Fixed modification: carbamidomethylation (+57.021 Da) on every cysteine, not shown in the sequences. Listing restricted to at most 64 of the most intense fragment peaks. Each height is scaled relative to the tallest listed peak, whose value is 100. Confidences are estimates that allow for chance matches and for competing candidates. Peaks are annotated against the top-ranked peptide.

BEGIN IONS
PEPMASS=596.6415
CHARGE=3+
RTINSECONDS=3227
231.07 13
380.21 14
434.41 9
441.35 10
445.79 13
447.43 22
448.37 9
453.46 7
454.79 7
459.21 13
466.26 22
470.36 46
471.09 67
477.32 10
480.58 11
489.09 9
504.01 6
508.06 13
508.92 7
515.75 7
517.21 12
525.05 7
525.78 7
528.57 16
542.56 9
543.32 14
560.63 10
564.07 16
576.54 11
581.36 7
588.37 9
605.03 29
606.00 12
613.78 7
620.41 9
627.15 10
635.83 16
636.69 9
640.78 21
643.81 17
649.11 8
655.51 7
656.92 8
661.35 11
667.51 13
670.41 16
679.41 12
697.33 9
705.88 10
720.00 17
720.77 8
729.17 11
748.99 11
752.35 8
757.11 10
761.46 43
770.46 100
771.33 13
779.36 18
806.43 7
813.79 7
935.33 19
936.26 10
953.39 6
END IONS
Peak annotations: {"y2 +LV": 231.07, "y13^3": 470.36, "b3 +ELH": 380.21, "b4 +H": 517.21, "b5 +A": 588.37, "b7 +AF": 806.43, "b8 +E": 935.33, "b11^2 +PHT": 635.83, "b12^2 +S": 679.41, "b13^2 +V": 729.17, "b14^2 +T": 779.36, "b13-H2O^2": 720.00, "b14-H2O^2": 770.46, "b8 13C": 936.26}
Interpretation: ELHHAAFEPHTSVTLV
P(correct): 0.98
Modified residues: none | Molecular formula: C81H122N22O24 | Calculated monoisotopic mass: 1786.9002 Da | Order not fixed by the main ion series: E1-H3, A6-F7, P9-T11, L15-V16

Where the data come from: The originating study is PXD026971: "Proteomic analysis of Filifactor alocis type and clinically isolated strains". The sample comes from Filifactor alocis. Recorded for this sample: material: cells; medium: fastidious anaerobe agar; time: 3 days; extract: tryptic digest (PreOmics iST). Protein cleavage by trypsin. Acquisition: HCD on Orbitrap Fusion. Fragment tolerance: 0.5 m/z.